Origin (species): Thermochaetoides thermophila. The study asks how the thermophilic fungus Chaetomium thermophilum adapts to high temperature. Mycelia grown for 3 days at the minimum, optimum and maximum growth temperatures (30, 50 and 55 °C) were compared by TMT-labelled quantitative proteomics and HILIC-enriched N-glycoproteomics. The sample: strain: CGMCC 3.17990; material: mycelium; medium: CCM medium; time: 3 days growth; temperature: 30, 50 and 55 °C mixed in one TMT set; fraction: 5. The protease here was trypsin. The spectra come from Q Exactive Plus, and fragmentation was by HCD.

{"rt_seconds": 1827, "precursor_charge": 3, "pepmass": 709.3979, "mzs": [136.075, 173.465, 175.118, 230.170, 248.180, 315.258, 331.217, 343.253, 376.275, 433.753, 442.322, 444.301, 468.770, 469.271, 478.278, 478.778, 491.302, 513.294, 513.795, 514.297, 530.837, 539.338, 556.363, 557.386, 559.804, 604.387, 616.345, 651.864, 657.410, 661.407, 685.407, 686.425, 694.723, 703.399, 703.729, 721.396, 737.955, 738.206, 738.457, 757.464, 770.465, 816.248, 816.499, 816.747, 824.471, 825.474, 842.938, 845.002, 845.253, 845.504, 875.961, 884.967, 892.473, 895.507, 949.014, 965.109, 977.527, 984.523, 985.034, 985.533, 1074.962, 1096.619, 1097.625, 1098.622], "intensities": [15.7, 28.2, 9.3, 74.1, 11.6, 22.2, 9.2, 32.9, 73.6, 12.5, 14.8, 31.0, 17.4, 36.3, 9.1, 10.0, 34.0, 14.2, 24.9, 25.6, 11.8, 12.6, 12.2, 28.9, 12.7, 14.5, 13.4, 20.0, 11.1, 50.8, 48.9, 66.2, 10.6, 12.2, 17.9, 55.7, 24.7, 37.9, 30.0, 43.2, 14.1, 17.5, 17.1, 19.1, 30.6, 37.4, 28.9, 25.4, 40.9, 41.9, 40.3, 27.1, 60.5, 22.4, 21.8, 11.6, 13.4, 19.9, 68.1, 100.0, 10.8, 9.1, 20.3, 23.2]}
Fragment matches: none made
Putative peptide: not identified